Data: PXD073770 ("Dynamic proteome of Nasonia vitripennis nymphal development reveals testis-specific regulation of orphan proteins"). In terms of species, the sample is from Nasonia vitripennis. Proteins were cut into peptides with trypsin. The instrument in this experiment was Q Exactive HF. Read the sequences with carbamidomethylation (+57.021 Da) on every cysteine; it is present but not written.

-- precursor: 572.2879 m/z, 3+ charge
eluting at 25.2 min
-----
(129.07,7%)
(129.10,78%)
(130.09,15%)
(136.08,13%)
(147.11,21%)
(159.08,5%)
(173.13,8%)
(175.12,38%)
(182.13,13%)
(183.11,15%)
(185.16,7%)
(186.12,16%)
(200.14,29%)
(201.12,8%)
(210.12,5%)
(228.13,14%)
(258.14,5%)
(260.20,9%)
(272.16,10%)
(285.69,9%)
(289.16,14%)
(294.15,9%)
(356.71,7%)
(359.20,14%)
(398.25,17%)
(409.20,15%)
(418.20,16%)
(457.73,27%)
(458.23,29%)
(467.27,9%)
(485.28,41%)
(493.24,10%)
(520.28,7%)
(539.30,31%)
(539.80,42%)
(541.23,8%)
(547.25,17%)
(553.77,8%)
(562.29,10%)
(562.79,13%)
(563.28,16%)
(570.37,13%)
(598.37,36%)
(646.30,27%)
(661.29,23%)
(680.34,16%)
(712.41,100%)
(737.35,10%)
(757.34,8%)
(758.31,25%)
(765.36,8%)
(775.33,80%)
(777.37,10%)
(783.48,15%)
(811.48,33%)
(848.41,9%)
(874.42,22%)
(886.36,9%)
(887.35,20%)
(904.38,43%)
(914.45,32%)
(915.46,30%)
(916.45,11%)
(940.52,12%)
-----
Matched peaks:
y1: 175.12
y2: 289.16
y3: 418.20
y4: 547.25
y5: 661.29
y6: 775.33
y7: 904.38
b3: 398.25
b4: 485.28
b5: 598.37
b6: 712.41
b6^2: 356.71
b7: 811.48
b8: 940.52
y6-NH3: 758.31
y7-H2O: 886.36
y7-NH3: 887.35
b4-H2O: 467.27
a5: 570.37
a7: 783.48
internal-SI-CO: 173.13
internal-SI-H2O: 183.11
internal-IN-CO: 200.14
internal-SI: 201.12
internal-IN: 228.13
Sequences that fit:
  RLQSINVENNEENR (99%)
Molecular formula: C68H115N25O27; Calculated mass: 1713.8394 Da; Backbone bonds with an ion: 11 of 13; Protein: Fructose-bisphosphate aldolase (100118253, A0A7M7Q3V4); Precursor neutral mass: 1713.842 Da; Residues whose order the peaks leave open: R1-Q3